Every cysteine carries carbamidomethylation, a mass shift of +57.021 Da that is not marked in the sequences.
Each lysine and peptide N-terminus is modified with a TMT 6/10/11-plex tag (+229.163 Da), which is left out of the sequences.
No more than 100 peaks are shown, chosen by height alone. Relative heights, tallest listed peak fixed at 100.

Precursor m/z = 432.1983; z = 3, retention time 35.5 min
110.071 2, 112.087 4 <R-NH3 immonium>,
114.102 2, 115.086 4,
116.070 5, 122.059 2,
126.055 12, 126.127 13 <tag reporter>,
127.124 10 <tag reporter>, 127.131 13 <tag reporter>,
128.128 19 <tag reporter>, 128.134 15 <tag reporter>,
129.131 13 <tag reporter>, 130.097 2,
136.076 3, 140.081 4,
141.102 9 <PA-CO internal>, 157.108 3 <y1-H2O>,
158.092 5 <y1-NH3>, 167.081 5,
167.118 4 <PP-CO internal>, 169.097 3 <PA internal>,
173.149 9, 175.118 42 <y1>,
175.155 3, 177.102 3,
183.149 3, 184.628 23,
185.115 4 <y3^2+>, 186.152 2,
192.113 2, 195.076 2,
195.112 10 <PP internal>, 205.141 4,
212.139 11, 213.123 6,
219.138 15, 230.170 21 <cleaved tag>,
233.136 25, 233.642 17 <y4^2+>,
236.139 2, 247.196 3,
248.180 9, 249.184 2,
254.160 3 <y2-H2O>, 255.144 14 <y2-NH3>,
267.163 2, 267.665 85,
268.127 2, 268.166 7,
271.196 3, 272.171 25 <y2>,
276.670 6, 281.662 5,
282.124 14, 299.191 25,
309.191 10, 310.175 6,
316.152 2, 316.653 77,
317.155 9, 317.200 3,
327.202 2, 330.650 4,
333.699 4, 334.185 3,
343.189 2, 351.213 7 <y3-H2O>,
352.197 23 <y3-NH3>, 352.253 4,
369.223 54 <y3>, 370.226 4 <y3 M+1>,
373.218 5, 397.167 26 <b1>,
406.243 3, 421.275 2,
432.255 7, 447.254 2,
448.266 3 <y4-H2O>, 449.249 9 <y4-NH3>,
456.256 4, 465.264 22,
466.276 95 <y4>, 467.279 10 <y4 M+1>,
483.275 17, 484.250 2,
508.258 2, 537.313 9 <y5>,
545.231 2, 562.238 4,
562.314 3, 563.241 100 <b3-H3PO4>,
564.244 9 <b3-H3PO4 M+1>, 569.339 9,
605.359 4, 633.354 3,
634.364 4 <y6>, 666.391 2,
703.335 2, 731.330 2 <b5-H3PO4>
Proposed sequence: S(ph)PS(ph)PAPPPR, 99%
Modified residues: phosphorylation on S1 and phosphorylation on S3 | Monoisotopic mass: 1293.5723 Da | Bond coverage: 7 of 8 | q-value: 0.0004 | From protein: Serine/arginine repetitive matrix protein 1 (SRRM1, Q8IYB3) | Protein positions: 560-568 | Residues whose order the peaks leave open: P2-S3

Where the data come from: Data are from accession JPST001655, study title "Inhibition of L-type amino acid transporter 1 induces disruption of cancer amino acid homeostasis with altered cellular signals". The origin of the sample is Homo sapiens. Sample details: material: biliary tract cancer cells; strain: KKU-100; time: 15 min; extract: Fe(III)-IMAC phosphopeptide enrichment. Digestion protease: trypsin. MS used: Q Exactive.